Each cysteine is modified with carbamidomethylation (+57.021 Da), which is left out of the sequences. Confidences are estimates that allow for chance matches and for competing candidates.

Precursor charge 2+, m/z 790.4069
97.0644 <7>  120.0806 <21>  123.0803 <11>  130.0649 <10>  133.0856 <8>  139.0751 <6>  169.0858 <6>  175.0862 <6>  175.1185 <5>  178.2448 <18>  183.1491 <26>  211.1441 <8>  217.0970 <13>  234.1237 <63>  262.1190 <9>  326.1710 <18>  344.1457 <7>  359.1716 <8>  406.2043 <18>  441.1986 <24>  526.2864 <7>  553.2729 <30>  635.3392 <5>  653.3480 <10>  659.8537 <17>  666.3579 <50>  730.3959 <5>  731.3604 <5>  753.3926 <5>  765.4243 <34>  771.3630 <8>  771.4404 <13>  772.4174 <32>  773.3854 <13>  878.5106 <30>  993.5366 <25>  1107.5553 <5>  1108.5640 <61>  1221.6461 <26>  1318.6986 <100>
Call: NFPLDDLVLFGSSR
Certainty: confident
Runners-up: nothing close
Error: -3.1 ppm
Share of listed intensity explained: 76%
Cleavages seen: 10 of 13
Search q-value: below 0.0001
Protein match: Aspartate-semialdehyde dehydrogenase (asd, A0AAD1BHK0)
Protein positions: 38-51
Order not fixed by the main ion series: N1-F2, G11-S13
Fragment matches: 175.1185 y1, 406.2043 y4, 553.2729 y5, 666.3579 y6, 765.4243 y7, 878.5106 y8, 993.5366 y9, 1108.5640 y10, 1221.6461 y11, 1318.6986 y12, 659.8537 y12++, 262.1190 b2, 359.1716 b3, 234.1237 a2, 183.1491 int(PL-CO), 211.1441 int(PL), 326.1710 int(PLD), 344.1457 int(LDD), 441.1986 int(PLDD), 653.3480 int(PLDDLV), 120.0806 imm(F)

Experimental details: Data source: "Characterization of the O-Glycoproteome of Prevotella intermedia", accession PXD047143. This one is from Prevotella intermedia ATCC 25611 = DSM 20706. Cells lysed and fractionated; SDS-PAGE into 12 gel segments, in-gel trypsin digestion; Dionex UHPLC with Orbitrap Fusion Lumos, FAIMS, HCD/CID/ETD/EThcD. Enzymatic digestion was performed using trypsin. Spectrometer: Orbitrap Fusion Lumos.